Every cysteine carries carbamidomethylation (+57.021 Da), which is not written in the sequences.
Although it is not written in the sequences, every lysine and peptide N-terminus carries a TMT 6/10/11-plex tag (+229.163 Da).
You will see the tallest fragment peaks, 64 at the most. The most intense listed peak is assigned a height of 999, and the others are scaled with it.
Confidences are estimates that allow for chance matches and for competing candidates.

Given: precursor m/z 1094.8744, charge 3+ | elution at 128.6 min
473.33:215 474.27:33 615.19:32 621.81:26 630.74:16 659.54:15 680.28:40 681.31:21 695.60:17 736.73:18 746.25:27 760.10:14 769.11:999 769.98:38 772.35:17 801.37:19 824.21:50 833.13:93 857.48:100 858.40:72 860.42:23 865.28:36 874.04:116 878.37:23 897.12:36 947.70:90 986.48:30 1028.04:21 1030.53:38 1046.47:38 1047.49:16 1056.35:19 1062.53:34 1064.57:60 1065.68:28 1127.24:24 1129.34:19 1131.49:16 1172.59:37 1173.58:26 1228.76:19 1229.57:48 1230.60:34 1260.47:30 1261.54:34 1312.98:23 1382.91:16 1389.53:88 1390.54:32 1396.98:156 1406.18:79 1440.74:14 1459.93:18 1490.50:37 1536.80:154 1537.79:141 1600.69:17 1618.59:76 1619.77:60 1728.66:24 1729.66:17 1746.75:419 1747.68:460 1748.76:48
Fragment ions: 473.33: y2, 857.48: y5, 986.48: y6, 1172.59: y8, 1229.57: y9, 1536.80: y12, 769.11: y12²⁺, 833.13: y13²⁺, 897.12: y14²⁺, 947.70: y15²⁺, 1127.24: y18²⁺, 772.35: b5, 1030.53: b7, 1131.49: b8, 1260.47: b9, 1389.53: b10, 1490.50: b11, 1618.59: b12, 1746.75: b13, 874.04: b13²⁺, 1728.66: b13-H2O, 474.27: y2 13C, 1173.58: y8 13C, 1230.60: y9 13C, 1390.54: b10 13C, 1537.79: y12 13C, 1619.77: b12 13C, 1729.66: b13-H2O 13C, 1747.68: b13 13C
Best match: QDLGEEETEETQQPPLGGEEPTWPK
Estimated confidence: 0.99
Molecular formula: C137[13C]8H222N32[15N]2O52
Error: +1.0 ppm
Explained intensity: 75%
From protein: Mitochondrial inner membrane m-AAA protease component paraplegin (SPG7, Q9UQ90)
Protein positions: 771-795
Organism: Homo sapiens
Measured neutral mass: 3281.601 Da

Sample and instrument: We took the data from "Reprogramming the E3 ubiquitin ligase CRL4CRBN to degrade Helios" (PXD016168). Sample organism: Homo sapiens. Digestion was done with trypsin. Fragmentation was carried out by CID, with Orbitrap Fusion Lumos as the instrument. The fragment scans are low resolution (about ±0.5 m/z).